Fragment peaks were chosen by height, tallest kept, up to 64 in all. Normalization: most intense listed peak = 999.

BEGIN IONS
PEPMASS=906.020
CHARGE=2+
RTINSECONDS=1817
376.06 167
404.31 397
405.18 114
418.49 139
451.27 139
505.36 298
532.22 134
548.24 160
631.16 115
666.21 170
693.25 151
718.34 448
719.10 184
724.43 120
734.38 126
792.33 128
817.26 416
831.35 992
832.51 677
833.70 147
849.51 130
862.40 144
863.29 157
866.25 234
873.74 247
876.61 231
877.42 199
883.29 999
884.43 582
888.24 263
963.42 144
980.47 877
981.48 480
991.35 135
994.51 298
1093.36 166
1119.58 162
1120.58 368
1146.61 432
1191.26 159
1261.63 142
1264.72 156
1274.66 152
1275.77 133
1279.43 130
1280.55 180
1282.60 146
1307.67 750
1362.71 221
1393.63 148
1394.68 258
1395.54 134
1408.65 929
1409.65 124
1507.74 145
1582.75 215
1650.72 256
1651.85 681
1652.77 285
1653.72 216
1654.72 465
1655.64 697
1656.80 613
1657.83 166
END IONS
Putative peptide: [iTRAQ8plex]-LANDVYPPWK[iTRAQ8plex]
Confidence: firm, 99%
Mods: an iTRAQ 8-plex tag on the N-terminus and an iTRAQ 8-plex tag on K10
Chemical formula: C72[13C]14H131N19[15N]2O21
Calculated monoisotopic mass: 1810.0239 Da
Explained intensity: 23%
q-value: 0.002
Order not fixed by the main ion series: A2-D4, P8-W9
Ions assigned:
  451.27 y(1)
  718.34 b(4)
  734.38 y(3)
  831.35 y(4)
  832.51 y(4) iso1
  963.42 b(6)-NH3
  980.47 b(6)
  981.48 b(6) iso1
  994.51 y(5)
  1393.63 y(9)

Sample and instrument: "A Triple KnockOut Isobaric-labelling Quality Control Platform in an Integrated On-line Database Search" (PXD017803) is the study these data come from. Material from Saccharomyces cerevisiae was analysed. enzyme=trypsin. For these spectra the fragmentation method was CID. Fragment tolerance: 0.5 m/z.